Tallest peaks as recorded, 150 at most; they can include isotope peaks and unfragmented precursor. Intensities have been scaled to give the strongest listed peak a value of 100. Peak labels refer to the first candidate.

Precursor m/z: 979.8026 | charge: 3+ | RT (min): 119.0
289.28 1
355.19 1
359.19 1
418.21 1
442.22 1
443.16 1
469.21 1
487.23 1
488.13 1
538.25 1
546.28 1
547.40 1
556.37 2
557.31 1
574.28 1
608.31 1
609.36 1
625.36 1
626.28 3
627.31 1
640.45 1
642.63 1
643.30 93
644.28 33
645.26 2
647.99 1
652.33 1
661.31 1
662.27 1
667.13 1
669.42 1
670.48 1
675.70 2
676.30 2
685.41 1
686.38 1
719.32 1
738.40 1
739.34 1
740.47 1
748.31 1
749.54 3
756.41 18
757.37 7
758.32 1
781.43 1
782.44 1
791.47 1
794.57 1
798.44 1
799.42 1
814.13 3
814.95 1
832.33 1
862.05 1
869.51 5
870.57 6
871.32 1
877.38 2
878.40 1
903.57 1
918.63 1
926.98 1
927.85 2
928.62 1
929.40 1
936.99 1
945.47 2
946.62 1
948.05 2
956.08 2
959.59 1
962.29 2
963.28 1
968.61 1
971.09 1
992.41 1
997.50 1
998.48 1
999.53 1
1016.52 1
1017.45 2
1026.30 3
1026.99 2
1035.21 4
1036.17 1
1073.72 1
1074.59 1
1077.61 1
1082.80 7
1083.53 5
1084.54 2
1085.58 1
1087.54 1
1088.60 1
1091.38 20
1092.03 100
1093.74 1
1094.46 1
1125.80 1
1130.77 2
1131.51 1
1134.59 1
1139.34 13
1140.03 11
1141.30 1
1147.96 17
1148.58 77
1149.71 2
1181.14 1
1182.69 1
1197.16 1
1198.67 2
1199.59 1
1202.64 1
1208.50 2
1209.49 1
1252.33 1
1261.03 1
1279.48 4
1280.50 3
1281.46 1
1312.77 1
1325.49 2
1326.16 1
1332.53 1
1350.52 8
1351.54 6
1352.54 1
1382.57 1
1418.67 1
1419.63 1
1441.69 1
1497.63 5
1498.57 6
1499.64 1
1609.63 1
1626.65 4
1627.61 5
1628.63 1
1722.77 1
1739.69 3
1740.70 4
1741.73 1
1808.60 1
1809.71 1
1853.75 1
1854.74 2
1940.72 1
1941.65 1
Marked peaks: [(643.30, "y5"), (756.41, "y6"), (869.51, "y7"), (1279.48, "b10"), (1350.52, "b11"), (1497.63, "b12"), (749.54, "b12++"), (1626.65, "b13"), (1739.69, "b14"), (870.57, "b14++"), (1035.21, "b17++"), (1091.38, "b18++"), (1147.96, "b19++"), (626.28, "y5-NH3"), (1140.03, "b19-NH3++"), (1139.34, "y20++ or b19-H2O++"), (627.31, "y5-NH3 M+1"), (644.28, "y5 M+1"), (757.37, "y6 M+1"), (1280.50, "b10 M+1"), (1351.54, "b11 M+1"), (1498.57, "b12 M+1"), (1627.61, "b13 M+1"), (1740.70, "b14 M+1")]
Proposed sequence: (tmt)-EQSSSEDTDAAFELNSQLLPQENR
Match probability: 99%
Modifications: a TMT 6/10/11-plex tag on the N-terminus; Calculated monoisotopic mass: 2936.3838 Da; Backbone bonds with an ion: 8 of 23; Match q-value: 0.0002; From protein: High affinity 3',5'-cyclic-AMP phosphodiesterase 7A (PDE7A, Q13946); Protein positions: 457-480; Measured neutral mass: 2936.386 Da

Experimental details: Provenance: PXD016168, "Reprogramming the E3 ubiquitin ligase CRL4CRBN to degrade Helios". Sampled organism(s): Homo sapiens. enzyme=trypsin. Instrument: Orbitrap Fusion Lumos; fragmentation: CID. The fragment scans are low resolution (about ±0.5 m/z).